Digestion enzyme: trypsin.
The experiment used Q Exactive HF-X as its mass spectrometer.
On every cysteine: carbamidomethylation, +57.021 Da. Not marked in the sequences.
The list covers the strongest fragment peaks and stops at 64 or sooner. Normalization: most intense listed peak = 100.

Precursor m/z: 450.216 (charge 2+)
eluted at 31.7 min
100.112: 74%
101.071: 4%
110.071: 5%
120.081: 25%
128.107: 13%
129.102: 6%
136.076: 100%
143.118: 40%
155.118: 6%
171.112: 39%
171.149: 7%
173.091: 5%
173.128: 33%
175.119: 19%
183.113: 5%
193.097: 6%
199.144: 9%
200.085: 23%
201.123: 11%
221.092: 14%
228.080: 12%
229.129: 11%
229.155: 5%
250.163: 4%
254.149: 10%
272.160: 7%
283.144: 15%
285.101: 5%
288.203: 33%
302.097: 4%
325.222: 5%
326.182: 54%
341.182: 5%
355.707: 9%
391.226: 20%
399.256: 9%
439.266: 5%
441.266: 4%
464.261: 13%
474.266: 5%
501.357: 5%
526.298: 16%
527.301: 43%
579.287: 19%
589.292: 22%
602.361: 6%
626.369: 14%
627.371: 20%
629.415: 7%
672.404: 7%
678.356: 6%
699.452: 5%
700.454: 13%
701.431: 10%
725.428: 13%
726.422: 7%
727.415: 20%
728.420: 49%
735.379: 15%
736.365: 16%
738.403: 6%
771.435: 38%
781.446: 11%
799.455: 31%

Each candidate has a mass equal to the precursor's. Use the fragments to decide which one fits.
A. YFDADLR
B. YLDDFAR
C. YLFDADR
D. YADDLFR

YFDADLR, choice A. The number of matched b and y ions is 5 for A, 2 for B, 2 for C and 2 for D.

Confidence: highly likely, 95%
Fragment assignments:
ion	m/z
immonium F	120.081
immonium Y	136.076
y_1+	175.119
a_2+	283.144
y_2+	288.203
internal DAD	302.097
y_4+	474.266
y_5+	589.292
y_6+	736.365